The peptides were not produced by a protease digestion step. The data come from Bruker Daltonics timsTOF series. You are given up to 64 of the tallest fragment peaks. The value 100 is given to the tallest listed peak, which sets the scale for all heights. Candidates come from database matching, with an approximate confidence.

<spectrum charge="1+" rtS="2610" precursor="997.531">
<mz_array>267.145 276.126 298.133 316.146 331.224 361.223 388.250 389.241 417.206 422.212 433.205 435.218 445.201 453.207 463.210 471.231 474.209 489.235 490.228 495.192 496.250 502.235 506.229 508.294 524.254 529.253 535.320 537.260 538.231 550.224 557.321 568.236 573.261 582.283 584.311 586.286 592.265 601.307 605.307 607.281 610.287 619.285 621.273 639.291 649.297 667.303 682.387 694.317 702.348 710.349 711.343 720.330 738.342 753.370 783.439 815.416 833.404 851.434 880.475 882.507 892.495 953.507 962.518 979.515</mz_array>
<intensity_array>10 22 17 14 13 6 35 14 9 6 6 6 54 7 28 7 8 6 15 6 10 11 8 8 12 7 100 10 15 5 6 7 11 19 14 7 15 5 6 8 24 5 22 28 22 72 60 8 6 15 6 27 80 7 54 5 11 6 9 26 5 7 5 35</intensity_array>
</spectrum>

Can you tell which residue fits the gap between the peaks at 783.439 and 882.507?
Subtraction gives 99.068, which matches the residue mass of valine (V) (99.068).

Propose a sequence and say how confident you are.
DVTFFGALK
Reliability: near certain, 99%

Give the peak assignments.
y5 535.320, b7 738.342, b6 667.303, y6 682.387, b4-H2O 445.201, y7 783.439, y4 388.250, precursor-H2O 979.515, b4 463.210, b7-H2O 720.330, y8 882.507, b5 610.287, b6-H2O 649.297, a5 582.283, a7 710.349, b5-H2O 592.265, b3 316.146, y3 331.224, b8-H2O 833.404, int TFFG 453.207, b8 851.434, a7 M+1 711.343, a4 435.218

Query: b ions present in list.
b3, b4, b5, b6, b7 and b8.

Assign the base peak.
Ion y5 is the peak at m/z 535.320: the last 5 residues (FGALK), charge 1+.

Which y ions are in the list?
y3, y4, y5, y6, y7 and y8.